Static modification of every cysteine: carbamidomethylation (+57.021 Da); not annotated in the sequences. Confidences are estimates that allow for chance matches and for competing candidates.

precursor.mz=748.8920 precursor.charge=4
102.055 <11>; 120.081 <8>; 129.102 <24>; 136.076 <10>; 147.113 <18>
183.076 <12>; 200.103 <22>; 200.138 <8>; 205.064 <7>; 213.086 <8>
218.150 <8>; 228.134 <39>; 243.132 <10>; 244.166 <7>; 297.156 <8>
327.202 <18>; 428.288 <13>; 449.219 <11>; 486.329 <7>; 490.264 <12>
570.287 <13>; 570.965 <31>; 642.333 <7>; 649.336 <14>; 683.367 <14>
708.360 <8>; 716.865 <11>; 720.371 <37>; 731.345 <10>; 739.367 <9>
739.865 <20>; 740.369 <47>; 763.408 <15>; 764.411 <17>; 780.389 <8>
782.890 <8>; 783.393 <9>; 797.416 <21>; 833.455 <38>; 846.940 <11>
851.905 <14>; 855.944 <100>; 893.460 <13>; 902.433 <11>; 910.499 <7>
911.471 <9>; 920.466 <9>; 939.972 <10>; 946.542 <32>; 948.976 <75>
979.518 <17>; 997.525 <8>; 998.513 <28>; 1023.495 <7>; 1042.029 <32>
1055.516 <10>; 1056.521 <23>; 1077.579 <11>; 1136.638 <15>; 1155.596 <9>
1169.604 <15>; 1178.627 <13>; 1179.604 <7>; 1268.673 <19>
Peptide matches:
  AQGVDVINLSVGEPDFNTPDHIKEAAKK [90%]
PTMs: none; Formula: C131H210N36O44; Error: +2.9 ppm; Explained intensity: 52%; Measured neutral mass: 2991.539 Da; Order taken from the database: A1-Q2, G3-V6, P14-T18, P19-K27
Assignments: imm. E at 102.055, imm. F at 120.081, y1-H2O at 129.102, y1 at 147.113, b2-NH3 at 183.076, b2 at 200.103, int AK at 200.138, int PD at 213.086, int IN at 228.134, int VIN at 327.202, b6 at 570.287, y15³⁺ at 570.965, b7 at 683.367, b8-NH3 at 780.389, b8 at 797.416, y15-H2O²⁺ at 846.940, y15²⁺ at 855.944, b9 at 910.499, y16²⁺ at 920.466, y17-H2O²⁺ at 939.972, y17²⁺ at 948.976, b10-H2O at 979.518, b10 at 997.525, y18²⁺ at 998.513, y19²⁺ at 1042.029, y10 at 1136.638, y21²⁺ at 1155.596
Further peaks fit a co-eluting peptide: M[Oxidation]GNTMLLATVCAAK, charge 2, m/z 748.86; its peaks: b2 at 205.064, y2 at 218.150, y4 at 449.219, y6 at 649.336, y7 at 720.371, y8 at 833.455, y9 at 946.542, y10 at 1077.579, y11 at 1178.627

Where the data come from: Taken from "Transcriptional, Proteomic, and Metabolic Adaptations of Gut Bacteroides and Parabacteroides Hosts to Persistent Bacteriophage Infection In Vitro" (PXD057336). The proteins underwent trypsin digestion. Precursors were fragmented using HCD; instrument: Orbitrap Exploris 480.